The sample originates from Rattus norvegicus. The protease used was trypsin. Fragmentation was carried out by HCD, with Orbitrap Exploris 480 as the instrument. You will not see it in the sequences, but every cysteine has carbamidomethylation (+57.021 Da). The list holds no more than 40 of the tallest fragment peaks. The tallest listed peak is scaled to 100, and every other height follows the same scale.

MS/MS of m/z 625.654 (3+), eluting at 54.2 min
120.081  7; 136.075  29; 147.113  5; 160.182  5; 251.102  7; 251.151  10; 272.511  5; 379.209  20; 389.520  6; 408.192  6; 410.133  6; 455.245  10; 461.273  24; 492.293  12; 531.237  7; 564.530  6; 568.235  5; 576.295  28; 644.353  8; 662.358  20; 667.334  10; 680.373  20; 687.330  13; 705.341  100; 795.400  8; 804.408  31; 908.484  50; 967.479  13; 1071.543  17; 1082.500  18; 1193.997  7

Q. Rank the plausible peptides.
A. IQHLSTIDYVEDGSGIK
Confidence: near certain, 99%
Other candidates: -

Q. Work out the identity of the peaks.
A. 147.113 -> y1 +K, 461.273 -> y5, 576.295 -> y6 +D, 705.341 -> y7 +E, 804.408 -> y8 +V, 967.479 -> y9 +Y, 1082.500 -> y10 +D, 379.209 -> b3 +IQH, 492.293 -> b4 +L, 680.373 -> b6 +ST, 908.484 -> b8 +ID, 1071.543 -> b9 +Y, 687.330 -> y7-H2O, 662.358 -> b6-H2O, 251.151 -> int. HL, 136.075 -> imm(Y)

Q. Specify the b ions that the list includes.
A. b3, b4, b6, b8 and b9.

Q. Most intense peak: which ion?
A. m/z 705.341 = y7; the last 7 residues (EDGSGIK), charge 1+.

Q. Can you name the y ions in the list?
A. y1, y5, y6, y7, y8, y9 and y10.